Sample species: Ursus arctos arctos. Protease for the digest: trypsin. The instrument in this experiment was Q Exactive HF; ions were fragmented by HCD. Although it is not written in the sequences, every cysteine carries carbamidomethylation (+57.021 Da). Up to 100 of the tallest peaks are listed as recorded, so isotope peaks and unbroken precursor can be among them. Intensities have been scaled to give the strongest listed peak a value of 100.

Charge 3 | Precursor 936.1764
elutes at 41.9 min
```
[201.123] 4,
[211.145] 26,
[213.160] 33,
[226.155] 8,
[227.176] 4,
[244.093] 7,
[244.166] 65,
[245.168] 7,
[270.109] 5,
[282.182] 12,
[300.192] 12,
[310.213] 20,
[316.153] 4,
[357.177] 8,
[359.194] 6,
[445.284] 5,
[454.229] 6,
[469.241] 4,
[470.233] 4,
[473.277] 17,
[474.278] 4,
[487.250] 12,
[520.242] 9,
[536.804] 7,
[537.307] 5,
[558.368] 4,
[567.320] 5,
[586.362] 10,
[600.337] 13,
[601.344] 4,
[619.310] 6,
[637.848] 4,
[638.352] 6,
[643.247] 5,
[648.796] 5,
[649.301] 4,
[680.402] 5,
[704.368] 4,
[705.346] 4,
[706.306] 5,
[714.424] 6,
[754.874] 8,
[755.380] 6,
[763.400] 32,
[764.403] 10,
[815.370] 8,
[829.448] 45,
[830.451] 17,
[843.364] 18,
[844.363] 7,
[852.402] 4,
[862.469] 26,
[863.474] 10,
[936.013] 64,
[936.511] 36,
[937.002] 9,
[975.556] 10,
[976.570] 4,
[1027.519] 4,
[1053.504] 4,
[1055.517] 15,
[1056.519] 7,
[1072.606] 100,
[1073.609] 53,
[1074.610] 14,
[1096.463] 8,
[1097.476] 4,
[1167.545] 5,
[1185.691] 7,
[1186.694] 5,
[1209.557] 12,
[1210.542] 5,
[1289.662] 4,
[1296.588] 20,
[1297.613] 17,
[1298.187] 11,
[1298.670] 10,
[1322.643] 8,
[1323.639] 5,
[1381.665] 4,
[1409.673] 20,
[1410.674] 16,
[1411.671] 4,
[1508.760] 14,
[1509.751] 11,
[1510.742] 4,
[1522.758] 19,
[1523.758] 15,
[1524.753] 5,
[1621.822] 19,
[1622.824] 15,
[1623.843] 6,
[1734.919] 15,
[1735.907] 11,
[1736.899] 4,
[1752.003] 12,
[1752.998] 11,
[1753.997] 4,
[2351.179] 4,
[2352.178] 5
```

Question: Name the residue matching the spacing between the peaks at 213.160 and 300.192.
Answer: The gap is 87.032, which matches serine (S), residue mass 87.032.

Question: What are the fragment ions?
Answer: [(201.12, "internal SL"), (211.15, "internal PL"), (213.16, "b2"), (226.16, "y2-H2O"), (227.18, "internal LI"), (244.09, "internal EN"), (244.17, "y2"), (245.17, "y2 13C"), (282.18, "b3-H2O"), (300.19, "b3"), (310.21, "internal PLV"), (316.15, "internal SLD"), (357.18, "internal LNE"), (359.19, "y3"), (454.23, "internal PLNE"), (469.24, "y4-H2O"), (473.28, "internal PLVY"), (474.28, "internal PLVY 13C"), (487.25, "y4"), (520.24, "internal YIQD"), (536.80, "y9++"), (537.31, "y9++ 13C"), (586.36, "internal PLVYI"), (600.34, "y5"), (601.34, "y5 13C"), (680.40, "internal PLNELI"), (714.42, "internal PLVYIQ"), (754.87, "b13++"), (755.38, "b13++ 13C"), (763.40, "y6"), (764.40, "y6 13C"), (862.47, "y7"), (863.47, "y7 13C"), (975.56, "y8"), (1027.52, "a9"), (1055.52, "b9"), (1056.52, "b9 13C"), (1072.61, "y9"), (1073.61, "y9 13C"), (1074.61, "y9 13C2"), (1185.69, "y10"), (1186.69, "y10 13C"), (1621.82, "b14"), (1622.82, "b14 13C"), (1734.92, "b15"), (1752.00, "y15"), (1753.00, "y15 13C"), (1754.00, "y15 13C2")]

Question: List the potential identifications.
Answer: IVSLDENFHPLNELIPLVYIQDPK [high]